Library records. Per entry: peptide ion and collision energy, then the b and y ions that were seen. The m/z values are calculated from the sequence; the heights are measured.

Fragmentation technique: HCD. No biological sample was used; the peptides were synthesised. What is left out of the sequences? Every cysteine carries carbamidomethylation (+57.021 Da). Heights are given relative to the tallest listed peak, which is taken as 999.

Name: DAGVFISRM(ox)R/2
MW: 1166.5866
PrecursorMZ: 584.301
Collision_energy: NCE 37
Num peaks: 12
175.119 456 y1+
187.071 277 b2+
244.093 999 b3+
343.161 345 b4+
413.224 41 y6++
490.230 102 b5+
491.269 45 y8++
526.787 288 y9++
565.287 40 y4+
678.372 37 y5+
825.440 52 y6+
846.447 74 b8+

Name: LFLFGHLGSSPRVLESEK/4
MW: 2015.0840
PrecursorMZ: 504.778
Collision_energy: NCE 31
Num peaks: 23
147.113 152 y1+
261.160 353 b2+
276.155 15 y2+
358.200 32 b6++
363.187 59 y3+
479.272 14 y8++
480.260 231 y13+++
499.267 326 y14+++
522.788 16 y9++
530.285 16 b10++
548.290 545 y15+++
566.304 40 y10++
585.984 999 y16+++
594.815 306 y11++
635.007 483 y17+++
651.357 333 y12++
656.862 21 b12++
715.393 24 b6+
719.886 111 y13++
748.397 365 y14++
821.931 240 y15++
1188.622 18 y11+
1301.706 16 y12+

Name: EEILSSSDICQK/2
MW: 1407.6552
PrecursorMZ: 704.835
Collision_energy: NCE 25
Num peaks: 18
147.113 38 y1+
259.092 412 b2+
275.171 36 y2+
372.177 354 b3+
435.202 154 y3+
485.261 88 b4+
519.250 56 y9++
548.286 64 y4+
572.293 39 b5+
575.792 66 y10++
663.313 73 y5+
746.357 12 b7+
750.345 197 y6+
837.377 399 y7+
924.409 999 y8+
974.468 13 b9+
1037.493 481 y9+
1150.577 109 y10+

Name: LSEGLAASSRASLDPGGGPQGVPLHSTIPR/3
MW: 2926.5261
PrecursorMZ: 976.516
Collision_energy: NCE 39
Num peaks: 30
175.119 69 y1+
201.123 61 b2+
272.172 178 y2+
355.701 101 y6++
385.256 30 y3+
387.187 73 b4+
460.769 63 y8++
486.303 68 y4+
500.271 36 b5+
573.336 215 y5+
622.336 41 b13++
710.394 137 y6+
785.428 39 y16++
823.478 59 y7+
920.531 999 y8+
972.511 66 b10+
1019.600 52 y9+
1076.621 185 y10+
1130.580 32 b12+
1204.680 29 y11+
1214.638 21 y25++
1243.664 34 b13+
1299.691 28 y27++
1301.732 52 y12+
1358.691 403 b14+
1415.775 20 y14+
1472.797 26 y15+
1512.765 18 b16+
1569.850 183 y16+
1626.808 39 b18+

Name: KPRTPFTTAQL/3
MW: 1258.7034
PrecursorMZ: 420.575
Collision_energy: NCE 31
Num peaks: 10
132.102 999 y1+
364.216 197 b6++
414.740 372 b7++
465.264 784 b8++
500.782 525 b9++
564.812 49 b10++
727.425 234 b6+
828.473 209 b7+
929.520 97 b8+
1000.557 231 b9+

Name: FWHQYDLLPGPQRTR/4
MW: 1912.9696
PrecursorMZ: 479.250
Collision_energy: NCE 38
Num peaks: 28
175.119 68 y1+
271.156 42 y7+++
276.167 25 y2+
280.667 3 y4++
300.140 2 b4++
329.193 68 y5++
357.704 158 y6++
406.230 999 y7++
432.268 5 y3+
439.185 35 b6++
439.242 5 y11+++
462.772 73 y8++
471.214 100 b3+
519.314 55 y9++
527.615 8 y13+++
560.326 4 y4+
576.828 27 y10++
599.273 47 b4+
629.306 9 b10++
657.379 10 y5+
658.359 24 y11++
714.401 35 y6+
722.389 27 y12++
762.336 12 b5+
790.918 2 y13++
811.453 24 y7+
877.363 87 b6+
990.447 30 b7+

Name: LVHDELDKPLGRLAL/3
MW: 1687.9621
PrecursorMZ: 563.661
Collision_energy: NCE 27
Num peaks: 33
132.102 58 y1+
203.139 15 y2+
213.160 179 b2+
316.223 3 y3+
350.219 186 b3+
370.245 999 y7++
411.703 10 b7++
434.292 160 y8++
465.246 66 b4+
472.324 7 y4+
475.751 36 b8++
491.806 22 y9++
524.277 50 b9++
529.346 216 y5+
548.348 47 y10++
580.819 33 b10++
594.288 129 b5+
612.869 79 y11++
642.430 175 y6+
670.383 311 y12++
687.380 6 b12++
707.372 117 b6+
738.912 917 y13++
739.482 522 y7+
743.922 6 b13++
779.441 27 b14++
788.446 79 y14++
822.399 251 b7+
867.577 34 y8+
950.494 96 b8+
982.604 16 y9+
1095.688 7 y10+
1224.731 10 y11+

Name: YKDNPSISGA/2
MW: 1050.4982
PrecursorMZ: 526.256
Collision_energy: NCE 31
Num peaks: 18
147.076 958 y2+
234.108 999 y3+
292.166 125 b2+
347.193 74 y4+
353.164 130 b6++
407.193 105 b3+
409.706 21 b7++
434.225 28 y5+
444.725 36 y9++
453.222 135 b8++
481.733 53 b9++
521.235 235 b4+
531.277 324 y6+
645.320 20 y7+
818.404 531 b7+
888.442 145 y9+
905.436 281 b8+
962.458 61 b9+

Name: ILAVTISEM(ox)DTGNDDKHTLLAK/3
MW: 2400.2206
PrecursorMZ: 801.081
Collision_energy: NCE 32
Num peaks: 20
147.113 256 y1+
218.150 87 y2+
227.175 999 b2+
298.213 707 b3+
331.234 146 y3+
545.366 102 y5+
682.425 107 y6+
714.360 87 y13++
787.878 125 y14++
852.399 152 y15++
895.915 401 y16++
952.457 245 y17++
1002.981 364 y18++
1052.515 77 y19++
1088.034 223 y20++
1144.576 116 y21++
1190.597 99 b11+
1211.638 198 y11+
1312.686 102 y12+
1427.713 106 y13+

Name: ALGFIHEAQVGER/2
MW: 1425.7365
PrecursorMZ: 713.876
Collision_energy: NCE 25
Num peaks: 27
175.119 75 y1+
185.128 66 b2+
242.150 123 b3+
304.162 15 y2+
361.183 154 y3+
389.218 421 b4+
460.251 85 y4+
463.228 410 y8++
502.302 121 b5+
519.770 270 y9++
588.310 97 y5+
593.304 150 y10++
621.815 759 y11++
639.361 241 b6+
659.347 356 y6+
678.357 146 y12++
768.404 185 b7+
788.390 483 y7+
839.441 74 b8+
925.449 999 y8+
967.500 67 b9+
1038.533 301 y9+
1066.568 151 b10+
1123.589 8 b11+
1185.601 29 y10+
1242.623 110 y11+
1252.632 59 b12+

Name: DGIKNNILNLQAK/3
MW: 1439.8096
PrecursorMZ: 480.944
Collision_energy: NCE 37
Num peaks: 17
147.113 119 y1+
173.056 44 b2+
218.150 212 y2+
286.140 72 b3+
321.664 19 b6++
346.208 226 y3+
378.206 11 b7++
414.235 52 b4+
459.293 240 y4+
528.278 215 b5+
573.336 645 y5+
642.321 999 b6+
686.420 623 y6+
755.405 120 b7+
799.504 8 y7+
868.489 8 b8+
1027.589 11 y9+

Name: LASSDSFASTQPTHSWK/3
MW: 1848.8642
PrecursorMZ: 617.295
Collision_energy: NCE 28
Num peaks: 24
147.113 70 y1+
185.128 487 b2+
272.160 58 b3+
333.192 39 y2+
378.195 46 y6++
420.224 65 y3+
474.219 14 b5+
492.749 25 y8++
536.265 42 y9++
557.283 48 y4+
571.783 72 y10++
645.317 55 y11++
658.331 28 y5+
688.833 135 y12++
746.347 150 y13++
755.383 369 y6+
789.863 149 y14++
833.379 999 y15++
868.897 365 y16++
883.442 45 y7+
984.490 67 y8+
1071.522 117 y9+
1142.559 84 y10+
1289.627 30 y11+